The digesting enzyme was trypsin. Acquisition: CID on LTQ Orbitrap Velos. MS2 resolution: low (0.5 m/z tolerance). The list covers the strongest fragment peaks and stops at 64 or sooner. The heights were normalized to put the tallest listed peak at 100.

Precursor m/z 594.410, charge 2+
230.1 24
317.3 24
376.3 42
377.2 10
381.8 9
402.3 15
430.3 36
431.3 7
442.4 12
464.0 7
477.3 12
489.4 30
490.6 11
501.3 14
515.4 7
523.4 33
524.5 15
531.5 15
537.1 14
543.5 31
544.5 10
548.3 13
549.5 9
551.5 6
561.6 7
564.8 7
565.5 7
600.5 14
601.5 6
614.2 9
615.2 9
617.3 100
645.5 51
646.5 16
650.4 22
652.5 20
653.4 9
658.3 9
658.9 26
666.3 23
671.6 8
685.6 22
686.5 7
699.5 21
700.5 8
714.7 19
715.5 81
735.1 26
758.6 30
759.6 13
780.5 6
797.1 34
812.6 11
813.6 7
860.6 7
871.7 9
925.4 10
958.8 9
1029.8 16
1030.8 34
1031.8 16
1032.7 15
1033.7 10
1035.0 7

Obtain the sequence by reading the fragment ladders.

The precursor has m/z 594.410 and charge 2+, which gives a neutral mass of 1186.805 Da.

From the C-terminus, the y series, with water plus one proton (19.018) as its origin:
y1 376.3: +357.3 = K(+229.16)
y2 489.4: +113.1 = L/I
y? 645.5: +156.1 = possibly R, or G + V (order not shown)
y? 758.6: +113.1 = L/I
y? 871.7: +113.1 = L/I
Gap from the last y ion to MH+: 316.1 = S with the terminal +229.16

b ladder, starting at 1.007 for a proton, read from the N-terminus:
b1 317.3: +316.3 = S with the terminal +229.16
b2 430.3: +113.0 = L/I
b3 543.5: +113.2 = L/I
b4 600.5: +57.0 = G
b5 699.5: +99.0 = V
b6 812.6: +113.1 = L/I
Gap from the last b ion to MH+ - H2O: 357.2 = K(+229.16)

We match the spectrum to [TMT6plex]-SILGVLK[TMT6plex], calculated mass 1186.805 Da. The mass differences alone cannot distinguish L from I.

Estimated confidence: 0.95
Annotation: b1 317.3, y1 376.3, y1 isotope 377.2, a2 402.3, b2 430.3, b2 isotope 431.3, y2 489.4, y2 isotope 490.6, a3 515.4, b3 543.5, b3 isotope 544.5, b4 600.5, b4 isotope 601.5, y4 645.5, y4 isotope 646.5, b5 699.5, b5 isotope 700.5, y5 758.6, y5 isotope 759.6, b6 812.6, b6 isotope 813.6, y6 871.7